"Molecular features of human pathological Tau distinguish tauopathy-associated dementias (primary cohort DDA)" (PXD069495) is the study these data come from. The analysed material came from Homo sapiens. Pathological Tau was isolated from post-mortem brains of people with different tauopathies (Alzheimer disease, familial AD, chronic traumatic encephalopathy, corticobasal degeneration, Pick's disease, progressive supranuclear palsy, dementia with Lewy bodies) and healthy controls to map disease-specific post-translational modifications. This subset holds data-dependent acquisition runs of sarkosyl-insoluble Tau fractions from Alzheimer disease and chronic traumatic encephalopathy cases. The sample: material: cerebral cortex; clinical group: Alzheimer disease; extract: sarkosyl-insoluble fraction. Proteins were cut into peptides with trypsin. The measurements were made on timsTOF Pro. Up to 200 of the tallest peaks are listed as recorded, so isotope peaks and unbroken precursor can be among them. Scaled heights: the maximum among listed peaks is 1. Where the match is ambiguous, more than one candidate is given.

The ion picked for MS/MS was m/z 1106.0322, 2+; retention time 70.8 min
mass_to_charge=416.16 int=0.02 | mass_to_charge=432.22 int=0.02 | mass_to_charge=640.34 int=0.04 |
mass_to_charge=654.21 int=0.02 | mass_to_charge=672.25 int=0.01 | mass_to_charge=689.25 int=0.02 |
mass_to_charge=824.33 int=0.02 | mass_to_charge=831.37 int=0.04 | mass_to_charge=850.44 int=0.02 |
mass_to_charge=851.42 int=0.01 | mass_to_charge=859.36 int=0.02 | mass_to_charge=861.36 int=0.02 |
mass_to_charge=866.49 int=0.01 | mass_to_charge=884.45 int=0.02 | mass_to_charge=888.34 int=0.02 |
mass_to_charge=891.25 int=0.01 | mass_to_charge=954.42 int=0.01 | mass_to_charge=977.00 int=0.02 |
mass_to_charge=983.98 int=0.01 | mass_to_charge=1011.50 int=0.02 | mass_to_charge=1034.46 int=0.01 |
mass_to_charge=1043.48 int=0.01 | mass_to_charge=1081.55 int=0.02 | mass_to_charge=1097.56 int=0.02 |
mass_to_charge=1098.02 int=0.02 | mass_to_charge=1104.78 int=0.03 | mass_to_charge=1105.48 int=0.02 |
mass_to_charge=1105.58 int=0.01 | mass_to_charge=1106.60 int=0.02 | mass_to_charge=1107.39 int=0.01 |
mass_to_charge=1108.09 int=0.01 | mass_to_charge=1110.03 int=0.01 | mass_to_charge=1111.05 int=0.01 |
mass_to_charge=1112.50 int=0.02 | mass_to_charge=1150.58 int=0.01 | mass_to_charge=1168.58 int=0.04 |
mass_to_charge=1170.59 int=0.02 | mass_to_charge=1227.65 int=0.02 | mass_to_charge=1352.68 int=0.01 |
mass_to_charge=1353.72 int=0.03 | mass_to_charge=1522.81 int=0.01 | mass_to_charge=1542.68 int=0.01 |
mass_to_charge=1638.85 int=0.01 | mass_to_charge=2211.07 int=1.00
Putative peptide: AC[Propionamide]AEQDGILASAEQLHAAWR (good)
Elemental formula: C94H147N29O31S
Monoisotopic mass: 2210.0539 Da
Mass error: -1.8 ppm
Matched intensity: 68%
Cleavages seen: 4 of 19
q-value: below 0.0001
Protein match: Hyaluronan and proteoglycan link protein 4 (HAPLN4, Q86UW8)
Location: 184-203
Neutral mass: 2210.050 Da
Order not shown by the fragments: A1-D6, G7-I8, L9-A10, A12-R20
Explained peaks: 689.25 = b6, 831.37 = a8, 859.36 = b8, 954.42 = b9-H2O, 1043.48 = b10, 1081.55 = y9, 1112.50 = b11-H2O, 1150.58 = y10-H2O, 1168.58 = y10, 1522.81 = y14, 2211.07 = precursor